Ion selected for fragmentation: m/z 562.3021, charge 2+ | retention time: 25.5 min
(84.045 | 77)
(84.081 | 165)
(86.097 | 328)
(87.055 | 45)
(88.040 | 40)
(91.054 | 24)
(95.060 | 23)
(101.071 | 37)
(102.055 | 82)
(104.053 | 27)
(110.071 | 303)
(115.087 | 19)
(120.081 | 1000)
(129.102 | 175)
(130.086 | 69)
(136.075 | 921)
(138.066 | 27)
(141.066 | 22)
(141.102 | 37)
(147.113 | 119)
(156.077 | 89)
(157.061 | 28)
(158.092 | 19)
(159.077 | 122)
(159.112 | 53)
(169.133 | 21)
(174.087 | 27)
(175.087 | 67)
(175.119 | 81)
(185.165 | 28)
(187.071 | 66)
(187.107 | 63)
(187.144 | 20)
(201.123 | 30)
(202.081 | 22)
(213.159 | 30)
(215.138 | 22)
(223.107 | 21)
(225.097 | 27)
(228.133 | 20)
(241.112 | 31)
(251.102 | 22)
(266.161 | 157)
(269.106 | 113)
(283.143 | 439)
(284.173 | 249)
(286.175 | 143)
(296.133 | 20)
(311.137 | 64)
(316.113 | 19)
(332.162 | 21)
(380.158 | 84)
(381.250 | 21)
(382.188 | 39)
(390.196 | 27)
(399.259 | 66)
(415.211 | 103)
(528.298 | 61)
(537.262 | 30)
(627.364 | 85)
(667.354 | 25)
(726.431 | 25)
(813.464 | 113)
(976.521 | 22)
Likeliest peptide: FYSVVLMHK
Assignment confidence: 0.99
Modified residues: none; Elemental formula: C54H82N12O12S; Theoretical neutral mass: 1122.5896 Da; Matched intensity: 80%; Bond coverage: 8 of 8; Protein: Hydroxymethyldihydropterin pyrophosphokinase-dihydropteroate synthase (PF3D7_0810800, Q8IAU3); Protein's organism: Plasmodium falciparum; Stretches of unproven order: none
Peak assignments: K-NH3 immonium (84.08); L/I immonium (86.10); M immonium (104.05); H immonium (110.07); F immonium (120.08); y1-H2O (129.10); y1-NH3 (130.09); Y immonium (136.08); y1 (147.11); int SV-CO (159.11); int VL-CO (185.17); int SV (187.11); int VL (213.16); int YS-CO (223.11); int MH-CO (241.11); int YS (251.10); y2-H2O (266.16); int MH (269.11); a2 (283.14); y2 (284.17); int SVV (286.18); b2 (311.14); b3-H2O (380.16); int LMH (382.19); int SVVL (399.26); y3 (415.21); y4 (528.30); y5 (627.36); y6 (726.43); y7 (813.46); y8 (976.52)

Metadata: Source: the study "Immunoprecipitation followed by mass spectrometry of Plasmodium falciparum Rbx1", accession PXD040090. Sample origin: Plasmodium falciparum 3D7. Sample conditions: genotype: episomal PfRbx1-myc expression; treatment: Myc-Trap immunoprecipitation; extract: anti-Myc immunoprecipitate eluate. Digestion of the proteins employed trypsin. Tandem mass spectra were obtained on Q Exactive HF by means of HCD fragmentation.